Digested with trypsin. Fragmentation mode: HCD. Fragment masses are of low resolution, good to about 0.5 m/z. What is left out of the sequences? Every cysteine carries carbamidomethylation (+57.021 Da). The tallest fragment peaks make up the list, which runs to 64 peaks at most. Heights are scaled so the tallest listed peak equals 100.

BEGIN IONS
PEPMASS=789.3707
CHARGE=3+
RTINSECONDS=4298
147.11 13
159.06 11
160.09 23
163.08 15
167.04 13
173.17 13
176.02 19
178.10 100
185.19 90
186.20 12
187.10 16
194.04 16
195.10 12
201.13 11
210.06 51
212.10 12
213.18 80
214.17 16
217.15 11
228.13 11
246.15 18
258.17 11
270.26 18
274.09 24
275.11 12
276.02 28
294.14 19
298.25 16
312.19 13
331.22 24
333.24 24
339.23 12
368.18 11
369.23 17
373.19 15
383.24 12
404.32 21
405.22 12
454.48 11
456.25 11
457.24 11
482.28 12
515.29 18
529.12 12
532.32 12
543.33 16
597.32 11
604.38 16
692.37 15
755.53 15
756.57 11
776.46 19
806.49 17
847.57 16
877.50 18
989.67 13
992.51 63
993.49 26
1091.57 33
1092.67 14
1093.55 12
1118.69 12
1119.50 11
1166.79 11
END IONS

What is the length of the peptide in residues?
The peptide has 21 residues.

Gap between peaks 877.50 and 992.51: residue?
For a gap of 115.01, the match is aspartate (D), with residue mass 115.03.

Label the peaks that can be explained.
y1 +K 147.11
y3 +GE 333.24
y4 +A 404.32
y5 +Q 532.32
y6 +C 692.37
y8 +AN 877.50
y9 +D 992.51
y10 +V 1091.57
b2 +VL 213.18
b4 +VG 369.23
b7 +LCI 755.53
y5-17 515.29
a2 185.19
y7 or y14^2+ 806.49
y9 isotope 993.49
y10 isotope 1092.67

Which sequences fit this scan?
VLVGLCIVNCM(ox)VDANCQAGEK - high